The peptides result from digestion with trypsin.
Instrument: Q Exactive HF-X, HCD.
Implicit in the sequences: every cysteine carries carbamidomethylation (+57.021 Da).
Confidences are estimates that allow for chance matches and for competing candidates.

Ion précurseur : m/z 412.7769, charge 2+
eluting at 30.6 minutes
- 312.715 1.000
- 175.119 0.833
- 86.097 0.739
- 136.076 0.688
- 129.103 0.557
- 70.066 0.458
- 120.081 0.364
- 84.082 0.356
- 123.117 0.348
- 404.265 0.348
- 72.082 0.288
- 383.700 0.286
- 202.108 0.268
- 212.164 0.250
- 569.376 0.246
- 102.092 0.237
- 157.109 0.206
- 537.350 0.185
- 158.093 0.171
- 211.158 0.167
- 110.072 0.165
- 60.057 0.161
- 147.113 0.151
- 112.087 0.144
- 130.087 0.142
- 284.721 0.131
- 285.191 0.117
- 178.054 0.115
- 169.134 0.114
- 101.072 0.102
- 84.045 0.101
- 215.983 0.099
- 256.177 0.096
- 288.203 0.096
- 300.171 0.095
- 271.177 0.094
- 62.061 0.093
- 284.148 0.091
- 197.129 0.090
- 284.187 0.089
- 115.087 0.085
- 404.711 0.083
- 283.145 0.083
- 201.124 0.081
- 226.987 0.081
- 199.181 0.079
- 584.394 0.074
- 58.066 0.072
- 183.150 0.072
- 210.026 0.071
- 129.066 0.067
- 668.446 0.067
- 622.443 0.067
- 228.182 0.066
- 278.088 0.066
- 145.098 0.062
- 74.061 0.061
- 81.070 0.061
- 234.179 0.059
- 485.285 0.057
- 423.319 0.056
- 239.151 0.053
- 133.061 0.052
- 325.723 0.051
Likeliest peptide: RVPIALR - highly likely
Modified residues: none
Formula: C37H69N13O8
Precursor error: +0.0 ppm
Matched intensity: 36%
Backbone bonds with an ion: 4 of 6
Precursor neutral mass: 823.539 Da
Stretches of unproven order: P3-A5
Peak annotations: 175.119: y1+; 288.203: y2+; 569.376: y5+; 285.191: y5++; 668.446: y6+; 256.177: b2+; 537.350: b5+; 325.723: b6++; 157.109: y1-H2O+; 158.093: y1-NH3+; 271.177: y2-NH3+; 239.151: b2-NH3+; 228.182: a2+; 404.265: p-NH3++; 70.066: P immonium; 72.082: V immonium; 86.097: L/I immonium; 112.087: R-NH3 immonium